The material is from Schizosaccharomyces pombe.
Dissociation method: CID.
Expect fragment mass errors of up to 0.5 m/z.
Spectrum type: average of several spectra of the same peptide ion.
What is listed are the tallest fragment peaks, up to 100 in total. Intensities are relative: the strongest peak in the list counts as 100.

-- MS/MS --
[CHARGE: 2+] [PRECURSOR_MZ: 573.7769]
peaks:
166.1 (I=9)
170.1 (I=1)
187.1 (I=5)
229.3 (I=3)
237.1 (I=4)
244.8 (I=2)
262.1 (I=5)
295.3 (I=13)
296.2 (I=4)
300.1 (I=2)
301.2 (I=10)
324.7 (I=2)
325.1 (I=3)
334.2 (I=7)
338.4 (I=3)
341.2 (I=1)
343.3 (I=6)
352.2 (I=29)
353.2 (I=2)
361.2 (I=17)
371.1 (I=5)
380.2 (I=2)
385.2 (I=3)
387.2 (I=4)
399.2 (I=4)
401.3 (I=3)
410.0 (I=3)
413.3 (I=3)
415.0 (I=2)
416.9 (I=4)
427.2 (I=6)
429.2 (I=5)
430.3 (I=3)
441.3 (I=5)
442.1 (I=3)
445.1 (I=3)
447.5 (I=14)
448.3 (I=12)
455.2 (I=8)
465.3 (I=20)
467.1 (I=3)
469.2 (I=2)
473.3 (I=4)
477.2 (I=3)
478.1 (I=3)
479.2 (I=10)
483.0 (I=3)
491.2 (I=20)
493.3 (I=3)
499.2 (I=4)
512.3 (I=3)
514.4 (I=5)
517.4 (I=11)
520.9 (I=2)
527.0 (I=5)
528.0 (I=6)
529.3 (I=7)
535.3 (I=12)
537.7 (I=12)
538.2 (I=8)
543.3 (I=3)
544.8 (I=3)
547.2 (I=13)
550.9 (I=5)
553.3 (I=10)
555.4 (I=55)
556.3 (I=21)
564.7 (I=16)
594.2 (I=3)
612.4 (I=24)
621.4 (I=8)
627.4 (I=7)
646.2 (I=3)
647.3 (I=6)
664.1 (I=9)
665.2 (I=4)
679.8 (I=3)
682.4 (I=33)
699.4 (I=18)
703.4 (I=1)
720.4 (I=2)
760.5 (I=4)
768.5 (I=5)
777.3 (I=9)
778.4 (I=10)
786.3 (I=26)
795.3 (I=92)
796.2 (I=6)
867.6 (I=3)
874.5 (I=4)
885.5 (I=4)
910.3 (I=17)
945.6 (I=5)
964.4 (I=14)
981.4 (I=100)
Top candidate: NFVSSFIDAF
Confidence in the match: firm
Calculated mass: 1145.5393 Da; Share of listed intensity explained: 52%; From protein: Nucleoporin nup186 (nup186, P78847)
Fragment annotation: {"b9": 981.4, "b7": 795.3, "b6": 682.4, "y3": 352.2, "y7": 786.3, "y5": 612.4, "y4": 465.3, "y6": 699.4, "b3": 361.2, "precursor-H2O²⁺": 564.7, "b9-NH3": 964.4, "b5": 535.3, "b4": 448.3, "b7-NH3": 778.4, "y1": 166.1, "y3-H2O": 334.2, "b7 M+1": 796.2, "b3-H2O": 343.3, "b2": 262.1, "y7-H2O": 768.5, "y2": 237.1, "y8": 885.5, "y3 M+1": 353.2}